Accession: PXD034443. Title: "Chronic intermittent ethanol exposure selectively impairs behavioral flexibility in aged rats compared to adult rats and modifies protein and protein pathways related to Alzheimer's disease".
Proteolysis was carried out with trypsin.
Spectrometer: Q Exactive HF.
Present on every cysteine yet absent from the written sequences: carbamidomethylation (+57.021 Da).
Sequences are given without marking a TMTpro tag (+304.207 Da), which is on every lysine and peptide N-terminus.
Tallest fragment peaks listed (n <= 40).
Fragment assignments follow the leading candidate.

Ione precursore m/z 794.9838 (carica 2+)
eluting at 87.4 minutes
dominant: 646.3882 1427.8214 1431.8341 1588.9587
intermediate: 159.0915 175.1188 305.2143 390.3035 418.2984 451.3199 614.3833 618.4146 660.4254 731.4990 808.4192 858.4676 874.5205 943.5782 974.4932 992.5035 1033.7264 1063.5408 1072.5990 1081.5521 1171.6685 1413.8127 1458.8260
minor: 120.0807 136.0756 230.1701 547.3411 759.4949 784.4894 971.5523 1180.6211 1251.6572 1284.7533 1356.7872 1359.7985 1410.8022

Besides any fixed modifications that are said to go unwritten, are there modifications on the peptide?
No, there is none to report.

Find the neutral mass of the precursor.
Multiplying (m/z − 1.00728) by 2 gives a neutral mass of 1587.953 Da.

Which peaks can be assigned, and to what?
{"prec": 1588.9587, "y6": 646.3882, "y11": 1171.6685, "b1": 418.2984, "y10": 1072.5990, "y8": 858.4676, "b4": 731.4990, "b6": 943.5782, "b3": 618.4146, "y1": 175.1188, "a1": 390.3035, "tag ion": 305.2143, "y9": 971.5523}

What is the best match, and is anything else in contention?
LVTLPDITSVAR
Reliability: high, 99%
Likely co-fragmented peptide: LM[Oxidation]NETTAVALAYGIYK (3+), giving y1 451.3199, y2 614.3833, y4 784.4894, b4 808.4192, b7 1081.5521, b8 1180.6211, b9 1251.6572